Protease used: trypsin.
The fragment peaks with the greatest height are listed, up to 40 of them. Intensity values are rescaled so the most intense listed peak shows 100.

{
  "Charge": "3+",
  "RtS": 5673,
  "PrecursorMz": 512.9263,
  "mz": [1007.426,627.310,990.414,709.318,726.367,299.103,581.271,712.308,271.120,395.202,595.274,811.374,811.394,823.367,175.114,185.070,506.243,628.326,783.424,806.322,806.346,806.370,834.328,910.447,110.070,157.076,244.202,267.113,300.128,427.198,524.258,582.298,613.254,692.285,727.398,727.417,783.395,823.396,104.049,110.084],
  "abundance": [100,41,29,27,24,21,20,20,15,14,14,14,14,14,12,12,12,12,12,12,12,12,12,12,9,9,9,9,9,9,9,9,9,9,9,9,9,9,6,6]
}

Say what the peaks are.
175.11 (y1) | 427.20 (y3) | 627.31 (y5) | 726.37 (y6) | 581.27 (b5) | 712.31 (b6) | 811.39 (b7) | 910.45 (b8) | 395.20 (a3) | 104.05 (M immonium) | 110.07 (H immonium)

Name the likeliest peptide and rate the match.
RHEGTMVVISHDR, very strong

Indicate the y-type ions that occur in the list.
y1, y3, y5 and y6.

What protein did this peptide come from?
Probable ATP-binding protein YbiT (B0X41_02660, A0AB36KGP9, Helicobacter pylori), residues 202 to 214; it is shared, with other genes numbering 35.

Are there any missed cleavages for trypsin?
1 left uncut: after R1.